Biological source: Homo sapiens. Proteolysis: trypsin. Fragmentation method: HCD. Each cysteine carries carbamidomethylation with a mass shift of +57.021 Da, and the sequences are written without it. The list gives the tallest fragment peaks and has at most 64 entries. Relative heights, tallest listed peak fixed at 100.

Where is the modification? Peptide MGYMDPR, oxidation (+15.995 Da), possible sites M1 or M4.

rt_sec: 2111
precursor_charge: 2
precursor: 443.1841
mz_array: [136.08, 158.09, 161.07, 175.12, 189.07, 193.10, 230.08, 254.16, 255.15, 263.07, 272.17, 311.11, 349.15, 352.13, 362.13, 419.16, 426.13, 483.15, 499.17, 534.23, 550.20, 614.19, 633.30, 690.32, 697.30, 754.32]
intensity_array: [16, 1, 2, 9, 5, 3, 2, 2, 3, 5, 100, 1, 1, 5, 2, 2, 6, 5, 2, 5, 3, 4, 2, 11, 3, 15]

Localization to M4 is in line with b2 at 189.07, b3 at 352.13 and y6 at 754.32; localization to M1 is not. Site: M4. Peptide: MGYM[+15.9949]DPR.

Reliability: very high
Assigned peaks: 136.08 is immonium Y; 158.09 is y1-NH3; 161.07 is a2; 175.12 is y1; 189.07 is b2; 254.16 is y2-H2O; 255.15 is y2-NH3; 263.07 is M[+15.9949]D internal; 272.17 is y2; 311.11 is YM[+15.9949] internal; 349.15 is y5^2+; 352.13 is b3; 426.13 is YM[+15.9949]D internal; 483.15 is GYM[+15.9949]D internal; 499.17 is b4; 534.23 is y4; 550.20 is b5-CH4SO; 614.19 is b5; 633.30 is y5-CH4SO; 690.32 is y6-CH4SO; 697.30 is y5; 754.32 is y6